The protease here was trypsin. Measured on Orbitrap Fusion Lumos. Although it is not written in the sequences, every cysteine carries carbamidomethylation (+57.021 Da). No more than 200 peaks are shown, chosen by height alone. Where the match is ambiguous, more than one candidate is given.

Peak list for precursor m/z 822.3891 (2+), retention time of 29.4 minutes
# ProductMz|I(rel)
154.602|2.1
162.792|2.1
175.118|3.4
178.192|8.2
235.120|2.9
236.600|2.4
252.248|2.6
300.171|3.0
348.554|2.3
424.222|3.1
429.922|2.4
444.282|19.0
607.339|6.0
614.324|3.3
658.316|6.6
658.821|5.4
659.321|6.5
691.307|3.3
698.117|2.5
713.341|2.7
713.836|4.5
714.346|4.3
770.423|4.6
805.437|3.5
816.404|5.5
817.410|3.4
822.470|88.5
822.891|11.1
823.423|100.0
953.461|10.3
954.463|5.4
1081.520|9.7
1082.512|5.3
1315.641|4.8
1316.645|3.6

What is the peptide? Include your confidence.
* AEQPHQHAMYYLR, 99%

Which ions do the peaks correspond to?
y1: 175.12
internal PH: 235.12
y4: 614.32
y10²⁺: 658.32
y10²⁺ M+1: 658.82
y10²⁺ M+2: 659.32
b6: 691.31
y11-NH3²⁺: 713.84
y6: 816.40
y6 M+1: 817.41
y7: 953.46
y7 M+1: 954.46
y8: 1081.52
y10: 1315.64
y10 M+1: 1316.65

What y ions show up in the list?
y1, y4, y6, y7, y8 and y10.

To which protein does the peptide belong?
Insulin-degrading enzyme (IDE, P14735), residues 675 to 687.

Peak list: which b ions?
b6.